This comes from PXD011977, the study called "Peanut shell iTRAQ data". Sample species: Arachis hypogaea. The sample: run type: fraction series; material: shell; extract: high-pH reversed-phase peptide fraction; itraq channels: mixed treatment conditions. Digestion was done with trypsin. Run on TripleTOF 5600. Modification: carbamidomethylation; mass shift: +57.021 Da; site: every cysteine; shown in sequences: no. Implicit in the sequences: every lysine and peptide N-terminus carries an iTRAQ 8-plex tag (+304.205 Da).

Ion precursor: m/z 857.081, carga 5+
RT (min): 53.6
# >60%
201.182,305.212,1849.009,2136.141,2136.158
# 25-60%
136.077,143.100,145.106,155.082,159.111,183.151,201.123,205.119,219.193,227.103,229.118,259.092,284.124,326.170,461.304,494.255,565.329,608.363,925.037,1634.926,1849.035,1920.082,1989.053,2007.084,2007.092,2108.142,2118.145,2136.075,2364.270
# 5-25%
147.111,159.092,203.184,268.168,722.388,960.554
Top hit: WKPSRLEEVDASEVEAVFKPLGPEVEELSV
Assignment confidence: weak, 60%
Neutral mass: 4280.369 Da
Ions assigned: 159.092: imm. W, 205.119: y_2, 268.168: internal PLG, 284.124: internal GPE, 305.212: intact tag, 326.170: internal PEV, 925.037: b_10²⁺, 960.554: b_11²⁺, 1634.926: b_8, 1849.035: b_10, 1920.082: b_11, 2007.092: b_12, 2118.145: b_13-H2O, 2136.158: b_13, 2364.270: b_15